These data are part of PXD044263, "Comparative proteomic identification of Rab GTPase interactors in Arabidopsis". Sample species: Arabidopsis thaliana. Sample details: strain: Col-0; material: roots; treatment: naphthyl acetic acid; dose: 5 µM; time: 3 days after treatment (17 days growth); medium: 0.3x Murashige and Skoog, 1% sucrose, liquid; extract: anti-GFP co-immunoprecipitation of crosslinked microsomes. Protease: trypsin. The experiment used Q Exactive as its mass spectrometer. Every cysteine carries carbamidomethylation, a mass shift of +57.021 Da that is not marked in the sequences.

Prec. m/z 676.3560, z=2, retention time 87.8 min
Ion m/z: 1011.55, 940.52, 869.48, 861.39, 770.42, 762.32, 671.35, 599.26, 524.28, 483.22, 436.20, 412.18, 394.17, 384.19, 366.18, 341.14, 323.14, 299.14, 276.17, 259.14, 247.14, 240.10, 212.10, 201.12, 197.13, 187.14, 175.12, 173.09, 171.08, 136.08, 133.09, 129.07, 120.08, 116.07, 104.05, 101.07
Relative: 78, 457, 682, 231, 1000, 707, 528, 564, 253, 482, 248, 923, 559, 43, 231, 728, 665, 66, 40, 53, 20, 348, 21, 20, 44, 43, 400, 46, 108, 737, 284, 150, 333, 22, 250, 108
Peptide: (pyro)-QQTAAVVFFTTR, probability 99%
Mods: cyclisation to pyroglutamate on the N-terminus; Error: +3.1 ppm; Residues whose order the peaks leave open: Q1-Q2, F9-T10
Peak labels:
* 770.42 = y6
* 412.18 = b4
* 341.14 = b3
* 869.48 = y7
* 323.14 = b3-H2O
* 394.17 = b4-H2O
* 671.35 = y5
* 483.22 = b5
* 940.52 = y8
* 175.12 = y1
* 240.10 = b2
* 120.08 = F immonium
* 524.28 = y4
* 101.07 = Q immonium
* 1011.55 = y9
* 259.14 = y2-NH3
* 173.09 = internal TA
* 384.19 = a4
* 276.17 = y2
* 212.10 = a2
* 247.14 = internal VF